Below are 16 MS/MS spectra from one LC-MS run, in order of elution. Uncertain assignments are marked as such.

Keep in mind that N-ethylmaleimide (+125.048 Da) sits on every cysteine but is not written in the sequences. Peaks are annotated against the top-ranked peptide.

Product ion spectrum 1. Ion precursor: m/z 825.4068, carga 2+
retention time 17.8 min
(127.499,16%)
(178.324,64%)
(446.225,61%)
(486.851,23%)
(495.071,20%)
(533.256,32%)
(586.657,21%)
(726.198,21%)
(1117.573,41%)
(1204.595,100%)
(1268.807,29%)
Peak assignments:
y4 446.23
y5 +S 533.26
b11 1117.57
b12 +S 1204.60
Best match: ARQNLSSSSSVSPSDK, weak
Precursor neutral mass: 1648.799 Da

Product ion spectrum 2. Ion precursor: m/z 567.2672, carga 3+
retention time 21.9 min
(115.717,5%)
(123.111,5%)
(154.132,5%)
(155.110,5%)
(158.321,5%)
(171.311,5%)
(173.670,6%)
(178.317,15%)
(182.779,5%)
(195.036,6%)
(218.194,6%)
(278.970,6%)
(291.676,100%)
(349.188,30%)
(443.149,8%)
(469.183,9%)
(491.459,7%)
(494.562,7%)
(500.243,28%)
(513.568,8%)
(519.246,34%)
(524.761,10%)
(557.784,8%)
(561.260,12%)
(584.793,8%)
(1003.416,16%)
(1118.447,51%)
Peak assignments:
y5++ 291.68
y6++ +D 349.19
y14+++ 500.24
y15+++ +G 519.25
b11 1003.42
b12 +D 1118.45
precursor-H2O+++ 561.26
Best match: SGGPGGFGDRDDGRPPR, weak
Precursor neutral mass: 1698.780 Da

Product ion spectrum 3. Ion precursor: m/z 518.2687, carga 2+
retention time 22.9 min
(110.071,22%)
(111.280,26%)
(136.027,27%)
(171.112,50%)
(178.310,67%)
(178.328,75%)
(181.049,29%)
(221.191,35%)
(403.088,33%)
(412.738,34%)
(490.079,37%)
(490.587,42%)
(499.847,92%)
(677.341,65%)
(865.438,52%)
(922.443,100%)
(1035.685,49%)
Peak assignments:
y7 677.34
y9 +ST 865.44
y10 +G 922.44
b2 +LG 171.11
Best match: LGSTGDASSIK, strong
Modifications: none
Bonds covered: 3 of 10
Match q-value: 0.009
Precursor neutral mass: 1034.523 Da

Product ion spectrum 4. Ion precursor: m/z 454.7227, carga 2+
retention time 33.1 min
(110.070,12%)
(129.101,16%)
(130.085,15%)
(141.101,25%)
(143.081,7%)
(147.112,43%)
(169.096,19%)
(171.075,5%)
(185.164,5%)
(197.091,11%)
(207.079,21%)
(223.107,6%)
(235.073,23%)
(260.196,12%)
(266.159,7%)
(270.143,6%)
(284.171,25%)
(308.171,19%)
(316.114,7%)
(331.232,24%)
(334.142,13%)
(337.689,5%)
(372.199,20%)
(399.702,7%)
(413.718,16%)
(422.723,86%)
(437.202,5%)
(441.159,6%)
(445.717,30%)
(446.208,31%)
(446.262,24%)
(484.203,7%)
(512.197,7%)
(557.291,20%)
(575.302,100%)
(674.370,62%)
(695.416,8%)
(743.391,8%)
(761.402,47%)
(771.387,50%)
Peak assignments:
y1 +K 147.11
y2 +L 260.20
y3 +A 331.23
y4 +D 446.26
y5 +E 575.30
y6 +V 674.37
y6++ 337.69
y7 +S 761.40
b2 +M(ox)S 235.07
b3 +V 334.14
y1-H2O 129.10
y1-NH3 130.09
y5-H2O 557.29
y7-H2O 743.39
y7-H2O++ 372.20
b2-CH4SO 171.08
b3-CH4SO 270.14
a2 207.08
precursor-CH4SO++ 422.72
precursor-H2O++ 445.72
precursor-NH3++ 446.21
int EDA 316.11
Best match: M(ox)SVEDALK, very strong
Modifications: oxidation on M1
Bonds covered: 7 of 7
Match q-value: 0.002
Precursor neutral mass: 907.431 Da

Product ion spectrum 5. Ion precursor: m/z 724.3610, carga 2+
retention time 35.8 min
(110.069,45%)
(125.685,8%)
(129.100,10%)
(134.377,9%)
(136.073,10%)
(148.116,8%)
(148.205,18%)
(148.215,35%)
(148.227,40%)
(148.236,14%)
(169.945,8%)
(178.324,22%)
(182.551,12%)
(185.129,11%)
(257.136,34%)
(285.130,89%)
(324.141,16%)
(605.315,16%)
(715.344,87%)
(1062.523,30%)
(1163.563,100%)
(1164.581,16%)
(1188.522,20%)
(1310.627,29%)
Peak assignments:
y6 605.32
y10 1062.52
b2 +HF 285.13
b11 1188.52
a2 257.14
precursor-H2O++ 715.34
imm H 110.07
Best match: HFTSQELSSNGLK, strong
Modifications: none
Bonds covered: 4 of 12
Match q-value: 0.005
Precursor neutral mass: 1446.707 Da

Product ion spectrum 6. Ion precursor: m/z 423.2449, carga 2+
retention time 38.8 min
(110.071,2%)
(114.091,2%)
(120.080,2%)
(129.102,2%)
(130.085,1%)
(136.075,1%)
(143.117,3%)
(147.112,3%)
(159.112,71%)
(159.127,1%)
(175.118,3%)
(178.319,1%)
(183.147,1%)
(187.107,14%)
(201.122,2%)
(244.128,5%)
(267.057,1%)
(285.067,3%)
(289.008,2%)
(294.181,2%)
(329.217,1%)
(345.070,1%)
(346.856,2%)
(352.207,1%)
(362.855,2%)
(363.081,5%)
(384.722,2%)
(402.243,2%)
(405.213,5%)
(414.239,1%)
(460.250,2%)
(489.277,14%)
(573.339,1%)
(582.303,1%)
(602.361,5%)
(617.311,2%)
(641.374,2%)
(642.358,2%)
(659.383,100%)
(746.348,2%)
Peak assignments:
y1 +R 175.12
y3 +NL 402.24
y4 +S 489.28
y5 +L 602.36
y6 +G 659.38
b2 +SV 187.11
b3 +G 244.13
y6-H2O 641.37
y6-NH3 642.36
a2 159.11
precursor-H2O++ 414.24
int LS 201.12
Best match: SVGLSNLR, very strong
Modifications: none
Bonds covered: 5 of 7
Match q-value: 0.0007
Precursor neutral mass: 844.475 Da

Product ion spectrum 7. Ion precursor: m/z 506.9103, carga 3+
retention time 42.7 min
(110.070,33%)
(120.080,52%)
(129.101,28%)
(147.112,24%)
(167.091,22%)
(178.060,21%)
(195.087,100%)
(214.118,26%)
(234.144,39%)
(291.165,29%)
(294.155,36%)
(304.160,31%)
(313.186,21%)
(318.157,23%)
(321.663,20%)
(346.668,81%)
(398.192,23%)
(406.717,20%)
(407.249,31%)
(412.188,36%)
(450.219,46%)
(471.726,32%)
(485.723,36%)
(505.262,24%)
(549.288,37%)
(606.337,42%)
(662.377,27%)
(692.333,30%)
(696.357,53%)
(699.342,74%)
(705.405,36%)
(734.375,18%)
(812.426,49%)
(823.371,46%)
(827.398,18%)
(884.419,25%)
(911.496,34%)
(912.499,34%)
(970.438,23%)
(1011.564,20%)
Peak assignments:
y1 +K 147.11
y2 +S 234.14
y4 +SE 450.22
y5 +V 549.29
y6 +F 696.36
y7 +M 827.40
y8 +G 884.42
b3 +RIH 407.25
b4++ +C 318.16
b5 +G 692.33
b5++ 346.67
b6 +M 823.37
b6++ 412.19
b7 +F 970.44
b7++ 485.72
y1-H2O 129.10
imm H 110.07
imm F 120.08
Best match: RIHCGMFVSESK, very strong
Modifications: only the fixed ones
Bonds covered: 8 of 11
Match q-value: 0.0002
Precursor neutral mass: 1517.709 Da
Looks chimeric with: GHVNVVVIGHVDSGK/3 at m/z 506.28, with b2 195.09, y3 291.17, b3 294.16, y5 505.26, b6 606.34, y7 699.34, b7 705.41, y8 812.43, y9 911.50

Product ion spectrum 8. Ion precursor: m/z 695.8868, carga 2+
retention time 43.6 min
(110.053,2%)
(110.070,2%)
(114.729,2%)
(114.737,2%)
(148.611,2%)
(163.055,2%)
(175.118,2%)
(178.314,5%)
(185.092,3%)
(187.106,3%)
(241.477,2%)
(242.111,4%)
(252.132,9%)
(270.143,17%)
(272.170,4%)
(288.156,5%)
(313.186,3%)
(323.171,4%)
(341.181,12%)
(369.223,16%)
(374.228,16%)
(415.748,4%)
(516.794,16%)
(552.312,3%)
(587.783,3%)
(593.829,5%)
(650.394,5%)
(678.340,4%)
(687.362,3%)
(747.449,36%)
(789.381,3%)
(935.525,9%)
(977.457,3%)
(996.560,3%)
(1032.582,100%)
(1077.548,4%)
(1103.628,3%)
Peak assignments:
y1 +R 175.12
y2 +P 272.17
y3 +P 369.22
y6 +PAL 650.39
y7 +P 747.45
y7++ 374.23
y9 +ST 935.53
y10 +P 1032.58
y10++ 516.79
y11++ +A 552.31
b2 +VS 187.11
b3 +T 288.16
y8-H2O++ 415.75
y12-H2O++ 593.83
b3-H2O 270.14
b4-H2O 341.18
int PS 185.09
Best match: VSTAPSTPPALPPR, very strong
Modifications: none
Bonds covered: 9 of 13
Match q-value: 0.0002
Precursor neutral mass: 1389.759 Da

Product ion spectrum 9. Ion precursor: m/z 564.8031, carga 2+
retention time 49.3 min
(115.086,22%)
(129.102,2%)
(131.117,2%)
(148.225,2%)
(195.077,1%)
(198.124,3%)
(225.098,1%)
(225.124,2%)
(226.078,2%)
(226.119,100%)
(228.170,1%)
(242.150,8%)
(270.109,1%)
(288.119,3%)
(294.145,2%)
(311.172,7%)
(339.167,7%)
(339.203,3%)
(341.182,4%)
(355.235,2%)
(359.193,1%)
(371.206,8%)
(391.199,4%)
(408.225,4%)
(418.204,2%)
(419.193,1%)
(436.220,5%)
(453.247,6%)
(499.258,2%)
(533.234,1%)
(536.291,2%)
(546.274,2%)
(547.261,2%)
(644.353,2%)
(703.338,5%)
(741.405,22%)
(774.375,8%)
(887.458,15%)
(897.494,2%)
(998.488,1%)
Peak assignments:
y3 +NER 418.20
y4 +D 533.23
y6 +GL 703.34
y7 +A 774.38
y8 +L 887.46
b2 +LQ 242.15
b3 +L 355.24
y9-NH3 998.49
y9-H2O++ 499.26
b2-NH3 225.12
Best match: LQLAGLDNER, very strong
Modifications: none
Bonds covered: 5 of 9
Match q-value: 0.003
Precursor neutral mass: 1127.592 Da

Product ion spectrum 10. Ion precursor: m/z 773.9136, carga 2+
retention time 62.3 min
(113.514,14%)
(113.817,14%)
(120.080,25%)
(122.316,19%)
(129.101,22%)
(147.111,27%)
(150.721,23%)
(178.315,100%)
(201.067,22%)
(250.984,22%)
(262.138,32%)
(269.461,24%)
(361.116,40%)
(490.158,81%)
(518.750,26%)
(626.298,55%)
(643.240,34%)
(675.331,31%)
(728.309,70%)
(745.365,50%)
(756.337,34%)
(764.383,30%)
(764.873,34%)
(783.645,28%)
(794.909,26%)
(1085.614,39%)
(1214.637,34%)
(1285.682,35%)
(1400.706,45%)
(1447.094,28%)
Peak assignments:
y1 +K 147.11
y2 +D 262.14
y7 675.33
b11 1085.61
b12 +E 1214.64
b13 +A 1285.68
b14 +D 1400.71
y1-H2O 129.10
imm F 120.08
Best match: ARELLAAFAAAEADK, strong
Modifications: none
Bonds covered: 5 of 14
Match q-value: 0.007
Precursor neutral mass: 1545.813 Da

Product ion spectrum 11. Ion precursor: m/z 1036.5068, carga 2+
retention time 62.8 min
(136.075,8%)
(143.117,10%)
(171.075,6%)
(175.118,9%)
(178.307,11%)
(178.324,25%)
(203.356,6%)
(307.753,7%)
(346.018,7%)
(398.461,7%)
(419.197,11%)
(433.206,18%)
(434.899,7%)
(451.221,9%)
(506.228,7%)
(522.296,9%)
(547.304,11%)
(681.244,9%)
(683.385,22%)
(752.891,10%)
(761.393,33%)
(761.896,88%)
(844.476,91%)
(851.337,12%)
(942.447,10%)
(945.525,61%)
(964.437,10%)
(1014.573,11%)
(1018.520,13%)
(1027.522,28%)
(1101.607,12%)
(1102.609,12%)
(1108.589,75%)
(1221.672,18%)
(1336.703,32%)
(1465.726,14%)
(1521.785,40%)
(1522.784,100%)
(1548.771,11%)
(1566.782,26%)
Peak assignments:
y5 547.30
y8 +PSL 844.48
y9 +T 945.53
y10 +Y 1108.59
y11 +I 1221.67
y12 +D 1336.70
y13 +E 1465.73
y14 +T 1566.78
b5 506.23
b8 +TED 851.34
b9 +I 964.44
y14-H2O 1548.77
y17-H2O++ 942.45
a2 143.12
precursor-H2O++ 1027.52
imm Y 136.08
Best match: AVTSM(ox)TEDIYTPSLGETIK, strong
Modifications: oxidation on M5
Bonds covered: 8 of 18
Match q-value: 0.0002
Precursor neutral mass: 2070.999 Da

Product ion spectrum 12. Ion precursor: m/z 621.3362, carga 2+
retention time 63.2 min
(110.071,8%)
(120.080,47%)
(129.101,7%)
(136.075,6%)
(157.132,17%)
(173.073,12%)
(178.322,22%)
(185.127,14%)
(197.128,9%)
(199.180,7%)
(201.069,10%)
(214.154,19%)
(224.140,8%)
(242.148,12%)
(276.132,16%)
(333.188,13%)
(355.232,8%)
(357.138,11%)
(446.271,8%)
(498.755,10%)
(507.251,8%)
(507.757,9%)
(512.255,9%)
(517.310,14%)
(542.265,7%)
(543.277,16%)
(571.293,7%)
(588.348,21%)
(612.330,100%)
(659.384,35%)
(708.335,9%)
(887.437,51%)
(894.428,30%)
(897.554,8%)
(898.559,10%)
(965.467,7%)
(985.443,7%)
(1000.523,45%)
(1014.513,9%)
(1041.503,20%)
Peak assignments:
y3 +GTR 333.19
y4 +I 446.27
y5 +A 517.31
y6 +A 588.35
y7 +A 659.38
y8 +C 887.44
y9 +L 1000.52
b2 +QL 242.15
b3 +L 355.23
b2-H2O 224.14
b6-NH3 708.34
a2 214.15
precursor-H2O++ 612.33
int AI-CO 157.13
int AI 185.13
Best match: QLLCAAAIGTR, weak or QLICAAAIGTR, weak
Precursor neutral mass: 1240.658 Da

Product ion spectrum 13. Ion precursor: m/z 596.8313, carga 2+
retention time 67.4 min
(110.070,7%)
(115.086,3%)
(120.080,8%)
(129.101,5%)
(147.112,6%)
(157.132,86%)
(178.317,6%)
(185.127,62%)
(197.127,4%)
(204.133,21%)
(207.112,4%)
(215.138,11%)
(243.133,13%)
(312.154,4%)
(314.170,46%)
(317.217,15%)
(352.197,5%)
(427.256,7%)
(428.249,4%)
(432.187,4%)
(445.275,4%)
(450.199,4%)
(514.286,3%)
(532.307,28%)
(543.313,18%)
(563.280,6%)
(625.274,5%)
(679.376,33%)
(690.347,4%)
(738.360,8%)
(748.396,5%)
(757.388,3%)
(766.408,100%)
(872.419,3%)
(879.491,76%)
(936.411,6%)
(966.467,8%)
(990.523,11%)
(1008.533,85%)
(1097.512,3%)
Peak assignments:
y1 +K 147.11
y2 +G 204.13
y3 +I 317.22
y4 +Q 445.28
y5 +S 532.31
y6 +F 679.38
y7 +S 766.41
y8 +L 879.49
y9 +E 1008.53
b2 +AL 185.13
b3 +E 314.17
b4 +L 427.26
b5 +S 514.29
y1-H2O 129.10
y4-NH3 428.25
y9-H2O 990.52
a2 157.13
int LE-CO 215.14
int LE 243.13
int SFSQ 450.20
imm F 120.08
Best match: ALELSFSQIGK, very strong
Modifications: none
Bonds covered: 9 of 10
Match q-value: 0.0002
Precursor neutral mass: 1191.648 Da

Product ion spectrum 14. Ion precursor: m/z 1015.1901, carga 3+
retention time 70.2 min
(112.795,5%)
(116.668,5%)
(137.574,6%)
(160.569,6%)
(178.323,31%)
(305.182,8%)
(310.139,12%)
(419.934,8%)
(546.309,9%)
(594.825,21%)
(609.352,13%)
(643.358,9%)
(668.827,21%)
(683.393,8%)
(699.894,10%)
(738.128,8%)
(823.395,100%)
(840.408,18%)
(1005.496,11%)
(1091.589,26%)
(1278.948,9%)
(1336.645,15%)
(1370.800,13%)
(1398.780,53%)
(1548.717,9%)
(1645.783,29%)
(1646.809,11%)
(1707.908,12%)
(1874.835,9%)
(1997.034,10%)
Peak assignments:
y3 +TGK 305.18
y8 840.41
y12 1336.65
y12++ 668.83
y14 +PD 1548.72
y15 +P 1645.78
y15++ 823.40
y19++ 1005.50
b6 609.35
b11 1091.59
b11++ 546.31
b12++ +P 594.83
b13++ +P 643.36
b14 +L 1398.78
b14++ 699.89
b17 +PPD 1707.91
int PPD 310.14
Best match: ARPLGNPLSQGPPLPPDPYHVATFSETGK, strong
Modifications: none
Bonds covered: 10 of 28
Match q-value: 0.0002
Precursor neutral mass: 3042.548 Da

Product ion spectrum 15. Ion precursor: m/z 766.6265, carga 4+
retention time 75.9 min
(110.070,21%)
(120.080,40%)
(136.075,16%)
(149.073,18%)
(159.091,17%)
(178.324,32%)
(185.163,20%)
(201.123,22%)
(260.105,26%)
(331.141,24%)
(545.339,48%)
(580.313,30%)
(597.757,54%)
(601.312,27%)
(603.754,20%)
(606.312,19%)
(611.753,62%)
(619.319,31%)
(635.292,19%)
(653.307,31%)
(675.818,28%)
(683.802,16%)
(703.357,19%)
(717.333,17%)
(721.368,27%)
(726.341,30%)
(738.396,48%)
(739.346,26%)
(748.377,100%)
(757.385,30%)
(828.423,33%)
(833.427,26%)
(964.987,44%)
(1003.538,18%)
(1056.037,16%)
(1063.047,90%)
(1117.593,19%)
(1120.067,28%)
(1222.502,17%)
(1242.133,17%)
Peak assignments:
y5 545.34
y18++ 964.99
y20++ +PV 1063.05
y21++ +N 1120.07
y23++ +PF 1242.13
y23+++ 828.42
b2 +MQ 260.11
b3 +A 331.14
y11-NH3 1117.59
imm H 110.07
imm F 120.08
imm Y 136.08
Best match: MQAYSPFNPVGAQHHYTSAFNGLASIVR, strong
Modifications: none
Bonds covered: 7 of 27
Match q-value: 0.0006
Precursor neutral mass: 3062.477 Da

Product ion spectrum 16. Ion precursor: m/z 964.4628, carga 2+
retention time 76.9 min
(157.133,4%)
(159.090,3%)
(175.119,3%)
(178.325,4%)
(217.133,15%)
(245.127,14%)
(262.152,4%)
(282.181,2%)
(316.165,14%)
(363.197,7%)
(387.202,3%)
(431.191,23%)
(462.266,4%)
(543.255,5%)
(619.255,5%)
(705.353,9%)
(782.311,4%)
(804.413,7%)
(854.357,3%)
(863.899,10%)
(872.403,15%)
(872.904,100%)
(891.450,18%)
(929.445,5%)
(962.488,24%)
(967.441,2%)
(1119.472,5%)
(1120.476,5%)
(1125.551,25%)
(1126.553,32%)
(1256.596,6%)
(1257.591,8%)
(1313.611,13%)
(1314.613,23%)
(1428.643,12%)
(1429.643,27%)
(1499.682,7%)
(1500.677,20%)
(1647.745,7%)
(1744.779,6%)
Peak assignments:
y1 +R 175.12
y2 +S 262.15
y3 +T 363.20
y4 +V 462.27
y6 +NE 705.35
y7 +V 804.41
y8 +S 891.45
y9 +A 962.49
y10 +Y 1125.55
y11 +M 1256.60
y12 +G 1313.61
y13 +D 1428.64
y14 +A 1499.68
y16++ +PF 872.40
b3 +ALP 282.18
y2-NH3 245.13
y16-NH3++ 863.90
a2 157.13
int PFA 316.17
int PFAD 431.19
int PFADGM 619.26
y10 13C 1126.55
y11 13C 1257.59
Best match: ALPFADGMYASVNEVTSR, very strong
Modifications: none
Bonds covered: 15 of 17
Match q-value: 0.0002
Precursor neutral mass: 1926.911 Da

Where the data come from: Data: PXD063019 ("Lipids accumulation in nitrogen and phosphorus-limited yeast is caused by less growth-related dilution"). Species listed for the study: Yarrowia lipolytica and Rhodotorula toruloides. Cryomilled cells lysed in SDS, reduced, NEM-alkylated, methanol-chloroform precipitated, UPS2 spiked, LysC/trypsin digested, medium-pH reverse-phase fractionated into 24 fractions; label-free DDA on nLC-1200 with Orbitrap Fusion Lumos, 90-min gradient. Conditions of this sample: strain: IFO0880; material: cells; method: label-free data-dependent acquisition, Orbitrap Fusion Lumos. Protein cleavage by trypsin. Spectra were acquired by HCD fragmentation.